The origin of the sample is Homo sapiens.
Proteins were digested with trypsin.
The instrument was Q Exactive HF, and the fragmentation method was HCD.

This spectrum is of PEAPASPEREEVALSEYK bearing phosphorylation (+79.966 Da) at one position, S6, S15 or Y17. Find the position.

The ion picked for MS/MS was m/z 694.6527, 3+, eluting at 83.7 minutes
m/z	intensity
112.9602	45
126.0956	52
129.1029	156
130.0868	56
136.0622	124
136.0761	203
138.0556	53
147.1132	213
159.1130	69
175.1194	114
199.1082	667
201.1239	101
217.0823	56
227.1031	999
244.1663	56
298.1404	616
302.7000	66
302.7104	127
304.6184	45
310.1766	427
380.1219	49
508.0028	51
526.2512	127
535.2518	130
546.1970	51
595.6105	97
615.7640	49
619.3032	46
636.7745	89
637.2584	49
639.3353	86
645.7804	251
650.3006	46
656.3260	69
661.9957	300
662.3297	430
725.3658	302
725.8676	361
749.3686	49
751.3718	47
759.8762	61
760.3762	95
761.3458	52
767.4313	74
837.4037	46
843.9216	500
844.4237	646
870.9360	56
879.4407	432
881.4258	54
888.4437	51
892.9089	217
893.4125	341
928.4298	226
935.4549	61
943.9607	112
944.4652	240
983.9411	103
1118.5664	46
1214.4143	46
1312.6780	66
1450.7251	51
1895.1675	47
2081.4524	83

y4 at 526.2512, y5 at 639.3353 and y12^2+ at 725.3658 can be explained by S6 but not by S15. Placement on S6 fits y2 at 310.1766, y4 at 526.2512 and y12^2+ at 725.3658; placement on Y17 does not. It sits on S6: PEAPAS[Phospho]PEREEVALSEYK.

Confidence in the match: 0.99
Peak assignments:
227.1031 → b2
199.1082 → a2
844.4237 → y15-H3PO4^2+ isotope
298.1404 → b3
843.9216 → y15-H3PO4^2+
879.4407 → y16-H3PO4^2+
662.3297 → parent-H3PO4^3+ isotope
310.1766 → y2
725.8676 → y12^2+ isotope
893.4125 → y15^2+ isotope
725.3658 → y12^2+
661.9957 → parent-H3PO4^3+
944.4652 → y17-H3PO4^2+ isotope
928.4298 → y16^2+
892.9089 → y15^2+
147.1132 → y1
136.0761 → imm Y
129.1029 → y1-H2O
535.2518 → b6-H3PO4
526.2512 → y4
943.9607 → y17-H3PO4^2+
983.9411 → y17-H2O^2+
201.1239 → int LS
595.6105 → y15^3+
760.3762 → y13-H3PO4^2+ isotope
639.3353 → y5
759.8762 → y13-H3PO4^2+
217.0823 → int SE
130.0868 → y1-NH3
761.3458 → b8-H3PO4
637.2584 → b11^2+